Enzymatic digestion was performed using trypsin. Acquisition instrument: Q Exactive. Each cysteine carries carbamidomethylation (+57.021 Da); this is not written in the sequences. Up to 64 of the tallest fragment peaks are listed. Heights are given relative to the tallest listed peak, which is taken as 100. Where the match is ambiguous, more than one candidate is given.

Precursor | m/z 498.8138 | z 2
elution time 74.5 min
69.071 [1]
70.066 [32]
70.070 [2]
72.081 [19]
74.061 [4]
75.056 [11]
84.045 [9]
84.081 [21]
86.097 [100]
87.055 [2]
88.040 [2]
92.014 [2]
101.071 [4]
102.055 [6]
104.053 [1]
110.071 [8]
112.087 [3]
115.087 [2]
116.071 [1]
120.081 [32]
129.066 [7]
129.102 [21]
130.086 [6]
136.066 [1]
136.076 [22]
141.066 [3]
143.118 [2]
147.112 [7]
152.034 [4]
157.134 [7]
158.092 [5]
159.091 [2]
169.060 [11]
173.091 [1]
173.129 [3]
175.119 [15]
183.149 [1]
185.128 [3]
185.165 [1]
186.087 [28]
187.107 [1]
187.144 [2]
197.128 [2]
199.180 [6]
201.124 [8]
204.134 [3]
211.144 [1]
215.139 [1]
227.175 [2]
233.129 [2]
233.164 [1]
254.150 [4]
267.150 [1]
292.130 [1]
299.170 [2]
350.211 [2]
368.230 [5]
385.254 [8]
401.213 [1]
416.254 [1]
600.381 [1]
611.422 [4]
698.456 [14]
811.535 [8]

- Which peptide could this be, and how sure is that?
  GQLSLLPLR (99%)

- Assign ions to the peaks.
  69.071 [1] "none"
70.066 [32] "immonium P"
70.070 [2] "none"
72.081 [19] "none"
74.061 [4] "none"
75.056 [11] "none"
84.045 [9] "immonium Q-NH3"
84.081 [21] "none"
86.097 [100] "immonium L/I"
87.055 [2] "none"
88.040 [2] "none"
92.014 [2] "none"
101.071 [4] "immonium Q"
102.055 [6] "none"
104.053 [1] "none"
110.071 [8] "none"
112.087 [3] "immonium R-NH3"
115.087 [2] "none"
116.071 [1] "none"
120.081 [32] "none"
129.066 [7] "none"
129.102 [21] "none"
130.086 [6] "none"
136.066 [1] "none"
136.076 [22] "none"
141.066 [3] "none"
143.118 [2] "none"
147.112 [7] "none"
152.034 [4] "none"
157.134 [7] "none"
158.092 [5] "a2"
159.091 [2] "none"
169.060 [11] "b2-NH3"
173.091 [1] "none"
173.129 [3] "int. LS-CO"
175.119 [15] "y1"
183.149 [1] "int. LP-CO"
185.128 [3] "none"
185.165 [1] "none"
186.087 [28] "b2"
187.107 [1] "none"
187.144 [2] "none"
197.128 [2] "none"
199.180 [6] "int. LL-CO"
201.124 [8] "int. LS"
204.134 [3] "none"
211.144 [1] "int. LP"
215.139 [1] "none"
227.175 [2] "int. LL"
233.129 [2] "none"
233.164 [1] "none"
254.150 [4] "none"
267.150 [1] "none"
292.130 [1] "none"
299.170 [2] "b3"
350.211 [2] "none"
368.230 [5] "y3-NH3"
385.254 [8] "y3"
401.213 [1] "none"
416.254 [1] "none"
600.381 [1] "none"
611.422 [4] "y5"
698.456 [14] "y6"
811.535 [8] "y7"